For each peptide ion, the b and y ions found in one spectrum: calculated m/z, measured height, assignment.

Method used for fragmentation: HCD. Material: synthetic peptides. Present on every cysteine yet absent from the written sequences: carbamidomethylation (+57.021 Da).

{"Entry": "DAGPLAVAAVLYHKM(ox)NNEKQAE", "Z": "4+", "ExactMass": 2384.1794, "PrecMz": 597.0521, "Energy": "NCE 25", "peaks": [[148.060,7,"y1"],[187.071,38,"b2"],[219.098,2,"y2"],[244.093,11,"b3"],[341.146,1,"b4"],[454.230,2,"b5"],[525.267,3,"b6"],[540.600,1,"y13^3+"],[554.259,2,"y9^2+"],[564.279,3,"y14^3+"],[587.958,9,"y15^3+"],[620.981,21,"y16^3+"],[622.788,2,"y10^2+"],[624.335,2,"b7"],[644.660,28,"y17^3+"],[682.354,12,"y18^3+"],[704.320,7,"y11^2+"],[714.705,40,"y19^3+"],[733.712,100,"y20^3+"],[757.391,2,"y21^3+"],[760.862,6,"y12^2+"],[766.409,1,"b9"],[810.396,5,"y13^2+"],[845.914,9,"y14^2+"],[881.433,15,"y15^2+"],[930.967,9,"y16^2+"],[966.486,8,"y17^2+"],[1023.028,3,"y18^2+"]]}

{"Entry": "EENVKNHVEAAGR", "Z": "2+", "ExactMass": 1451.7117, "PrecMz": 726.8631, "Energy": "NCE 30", "peaks": [[175.119,11,"y1"],[373.135,31,"b3"],[374.215,28,"y4"],[472.204,11,"b4"],[491.265,32,"y9^2+"],[503.257,16,"y5"],[540.799,12,"y10^2+"],[597.821,50,"y11^2+"],[602.326,30,"y6"],[662.342,15,"y12^2+"],[739.385,44,"y7"],[853.427,100,"y8"],[950.469,10,"b8"],[981.522,72,"y9"]]}

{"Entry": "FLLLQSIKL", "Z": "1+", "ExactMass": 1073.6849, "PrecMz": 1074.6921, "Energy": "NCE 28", "peaks": [[260.197,17,"y2"],[261.160,44,"b2"],[374.244,100,"b3"],[460.313,43,"y4"],[487.328,55,"b4"],[588.372,52,"y5"],[615.386,37,"b5"],[701.456,28,"y6"],[702.419,61,"b6"],[814.540,26,"y7"],[815.503,23,"b7"]]}

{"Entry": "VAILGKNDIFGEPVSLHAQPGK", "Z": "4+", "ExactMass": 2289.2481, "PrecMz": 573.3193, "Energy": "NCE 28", "peaks": [[147.113,5,"y1"],[171.113,27,"b2"],[204.134,2,"y2"],[284.197,19,"b3"],[301.187,25,"y3"],[345.198,5,"y10^3+"],[397.281,5,"b4"],[406.237,9,"b8^2+"],[419.233,6,"y8^2+"],[429.246,2,"y4"],[456.242,9,"y13^3+"],[500.283,9,"y5"],[517.293,100,"y10^2+"],[581.814,7,"y11^2+"],[610.325,39,"y12^2+"],[612.992,3,"y17^3+"],[629.346,3,"b12^2+"],[631.999,37,"y18^3+"],[637.342,8,"y6"],[664.030,3,"b19^3+"],[669.693,47,"y19^3+"],[683.859,56,"y13^2+"],[707.388,40,"y20^3+"],[731.067,24,"y21^3+"],[740.401,4,"y14^2+"],[797.915,3,"y15^2+"],[811.467,31,"b8"],[837.458,11,"y8"],[854.936,5,"y16^2+"],[924.551,14,"b9"],[936.526,3,"y9"],[947.495,4,"y18^2+"],[1033.579,13,"y10"],[1257.684,3,"b12"]]}

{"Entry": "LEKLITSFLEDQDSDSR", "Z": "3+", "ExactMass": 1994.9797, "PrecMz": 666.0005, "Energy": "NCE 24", "peaks": [[175.119,14,"y1"],[243.134,35,"b2"],[262.151,24,"y2"],[354.151,8,"y6^2+"],[371.229,11,"b3"],[377.178,14,"y3"],[411.665,22,"y7^2+"],[464.210,43,"y4"],[466.776,38,"b8^2+"],[476.186,26,"y8^2+"],[484.313,12,"b4"],[523.318,24,"b9^2+"],[532.728,29,"y9^2+"],[579.237,76,"y5"],[587.840,25,"b10^2+"],[597.397,35,"b5"],[606.262,18,"y10^2+"],[645.353,24,"b11^2+"],[698.445,17,"b6"],[707.295,44,"y6"],[709.382,17,"b12^2+"],[766.896,13,"b13^2+"],[785.477,16,"b7"],[810.412,17,"b14^2+"],[822.322,100,"y7"],[877.434,20,"y15^2+"],[932.545,81,"b8"],[951.365,86,"y8"],[1045.629,22,"b9"],[1064.449,18,"y9"],[1174.672,11,"b10"]]}

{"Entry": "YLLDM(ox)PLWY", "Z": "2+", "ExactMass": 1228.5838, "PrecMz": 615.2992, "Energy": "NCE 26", "peaks": [[182.081,100,"y1"],[277.155,22,"b2"],[368.160,57,"y2"],[505.266,4,"b4"],[578.297,28,"y4"],[652.301,33,"b5"],[749.354,18,"b6"],[862.438,62,"b7"],[953.444,3,"y7"],[1048.517,30,"b8"]]}

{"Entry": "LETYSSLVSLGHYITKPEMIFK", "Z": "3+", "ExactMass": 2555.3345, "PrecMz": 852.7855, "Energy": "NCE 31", "peaks": [[147.113,14,"y1"],[243.134,100,"b2"],[294.181,20,"y2"],[344.182,35,"b3"],[407.265,9,"y3"],[538.306,8,"y4"],[703.879,6,"y11^2+"],[732.389,16,"y12^2+"],[764.401,45,"y6"],[788.931,9,"y13^2+"],[832.447,37,"y14^2+"],[881.982,37,"y15^2+"],[892.496,8,"y7"],[938.524,17,"y16^2+"],[982.040,31,"y17^2+"],[993.544,15,"y8"],[1025.556,60,"y18^2+"],[1106.628,11,"y9"],[1107.087,21,"y19^2+"],[1150.599,9,"b11"],[1157.611,52,"y20^2+"],[1222.133,7,"y21^2+"],[1269.691,13,"y10"],[1406.750,8,"y11"],[1463.771,10,"y12"],[1663.888,6,"y14"]]}

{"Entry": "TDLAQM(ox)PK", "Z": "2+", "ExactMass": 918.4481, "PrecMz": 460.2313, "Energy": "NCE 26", "peaks": [[147.113,2,"y1"],[217.082,83,"b2"],[244.166,17,"y2"],[295.652,1,"y5^2+"],[330.166,29,"b3"],[352.194,25,"y6^2+"],[391.201,15,"y3"],[401.203,9,"b4"],[409.707,3,"y7^2+"],[519.260,42,"y4"],[529.262,2,"b5"],[590.297,96,"y5"],[676.297,4,"b6"],[703.381,100,"y6"],[818.408,18,"y7"]]}